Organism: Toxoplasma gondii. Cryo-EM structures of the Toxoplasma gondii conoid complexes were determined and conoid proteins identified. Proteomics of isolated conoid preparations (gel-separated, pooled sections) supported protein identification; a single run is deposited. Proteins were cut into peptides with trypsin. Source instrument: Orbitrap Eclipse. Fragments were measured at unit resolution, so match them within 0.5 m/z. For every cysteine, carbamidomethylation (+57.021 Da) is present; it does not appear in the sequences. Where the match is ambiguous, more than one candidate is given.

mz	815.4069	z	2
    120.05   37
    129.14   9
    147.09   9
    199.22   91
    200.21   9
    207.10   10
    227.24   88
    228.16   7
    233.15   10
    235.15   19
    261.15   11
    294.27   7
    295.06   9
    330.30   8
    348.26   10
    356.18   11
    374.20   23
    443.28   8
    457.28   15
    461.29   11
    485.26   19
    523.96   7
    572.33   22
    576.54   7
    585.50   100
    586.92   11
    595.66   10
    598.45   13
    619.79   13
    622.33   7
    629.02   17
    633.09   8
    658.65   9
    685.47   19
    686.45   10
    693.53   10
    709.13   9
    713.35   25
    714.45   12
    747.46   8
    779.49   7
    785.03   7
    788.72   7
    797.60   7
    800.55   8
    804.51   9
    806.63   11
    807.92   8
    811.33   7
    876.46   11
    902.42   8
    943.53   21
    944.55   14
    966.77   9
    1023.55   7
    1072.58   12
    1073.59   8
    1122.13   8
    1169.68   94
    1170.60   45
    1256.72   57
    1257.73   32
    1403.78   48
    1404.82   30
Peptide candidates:
#1 LLFSPEEEIDYFK | 0.99
Modified residues: none | Chemical formula: C78H112N14O24 | Calculated mass: 1628.7974 Da | Mass error: +1.1 ppm | Explained intensity: 72% | Bonds covered: 10 of 12 | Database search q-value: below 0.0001 | From protein: Myosin H (TGME49_243250, A0A125YQD4) | Position in protein: 333-345 | Protein's organism: Toxoplasma gondii | Observed mass: 1628.799 Da | Order not fixed by the main ion series: none
Assigned peaks: 585.50 [y9^2] | 1169.68 [y9] | 199.22 [a2] | 227.24 [b2] | 1256.72 [y10] | 1403.78 [y11] | 1170.60 [y9 13C] | 120.05 [imm. F] | 1257.73 [y10 13C] | 1404.82 [y11 13C] | 374.20 [b3] | 572.33 [y4] | 943.53 [y7] | 685.47 [y5] | 629.02 [y10^2] | 457.28 [y3] | 944.55 [y7 13C] | 1072.58 [y8] | 356.18 [b3-18] | 461.29 [b4] | 806.63 [precursor-18^2] | 693.53 [y11-18^2] | 686.45 [y5 13C] | 129.14 [y1-18] | 147.09 [y1] | 443.28 [b4-18] | 1073.59 [y8 13C] | 797.60 [y6-17] | 576.54 [y9-18^2] | 294.27 [y2]